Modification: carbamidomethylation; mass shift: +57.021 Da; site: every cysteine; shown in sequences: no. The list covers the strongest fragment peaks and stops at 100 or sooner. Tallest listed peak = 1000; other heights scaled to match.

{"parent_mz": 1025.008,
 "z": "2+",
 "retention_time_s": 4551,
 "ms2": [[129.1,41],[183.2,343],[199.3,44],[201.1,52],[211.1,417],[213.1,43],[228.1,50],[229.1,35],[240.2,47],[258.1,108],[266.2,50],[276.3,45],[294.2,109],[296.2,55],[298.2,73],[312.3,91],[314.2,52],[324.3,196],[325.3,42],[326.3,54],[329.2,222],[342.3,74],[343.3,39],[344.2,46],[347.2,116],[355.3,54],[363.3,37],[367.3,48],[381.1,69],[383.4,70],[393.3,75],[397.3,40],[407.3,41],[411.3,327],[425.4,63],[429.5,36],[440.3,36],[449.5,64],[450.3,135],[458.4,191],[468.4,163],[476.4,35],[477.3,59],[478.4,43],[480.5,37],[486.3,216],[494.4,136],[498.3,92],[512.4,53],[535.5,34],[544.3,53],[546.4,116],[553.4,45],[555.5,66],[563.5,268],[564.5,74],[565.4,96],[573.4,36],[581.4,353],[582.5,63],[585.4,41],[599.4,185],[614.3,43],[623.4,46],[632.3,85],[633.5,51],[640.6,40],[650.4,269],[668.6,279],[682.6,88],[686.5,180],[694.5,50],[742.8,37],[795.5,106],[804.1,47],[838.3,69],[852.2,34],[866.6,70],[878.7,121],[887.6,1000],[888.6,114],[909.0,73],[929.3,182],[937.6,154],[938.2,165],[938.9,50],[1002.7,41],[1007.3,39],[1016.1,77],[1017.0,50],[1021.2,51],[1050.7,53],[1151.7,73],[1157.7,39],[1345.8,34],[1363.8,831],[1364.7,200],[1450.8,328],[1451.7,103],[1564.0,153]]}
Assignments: y(3) = 347.2 | y(4) = 478.4 | y(5) = 565.4 | y(6) = 694.5 | y(7) = 795.5 | y(8) = 866.6 | y(9) = 937.6 | y(10) = 1050.7 | y(11) = 1151.7 | y(13) = 1363.8 | y(13)++ = 682.6 | y(14) = 1450.8 | y(15) = 1564.0 | y(17)++ = 887.6 | y(18)++ = 938.2 | b(5) = 486.3 | b(6) = 599.4 | b(7) = 686.5 | y(3)-H2O = 329.2 | y(13)-H2O = 1345.8 | y(17)-H2O++ = 878.7 | y(18)-H2O++ = 929.3 | b(4)-H2O = 355.3 | b(5)-H2O = 468.4 | b(6)-H2O = 581.4 | b(7)-H2O = 668.6 | a(5) = 458.4 | b(3)-H2O or y(2)-H2O = 258.1 | precursor-H2O++ = 1016.1 | b(6)-H2O 13C = 582.5 | y(13) 13C = 1364.7 | y(14) 13C = 1451.7
Call: SSTPILSPDTIAATESMAEK
Match confidence: 99%
Other possibilities: none
Modified residues: none
Calculated monoisotopic mass: 2047.9984 Da
Explained intensity: 53%
Protein match: L,D-transpeptidase family protein (KEC54_08040, A0A1P8QIM4)
Stretches of unproven order: P4-I5, P8-D9, A18-K20

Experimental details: The sample analysed here came from Methylorubrum extorquens PA1. Recorded for this sample: strain: PA1; material: bacterial cells. The peptides result from digestion with trypsin. Data were collected with HCD fragmentation on Orbitrap Fusion. Fragments were measured at unit resolution, so match them within 0.5 m/z.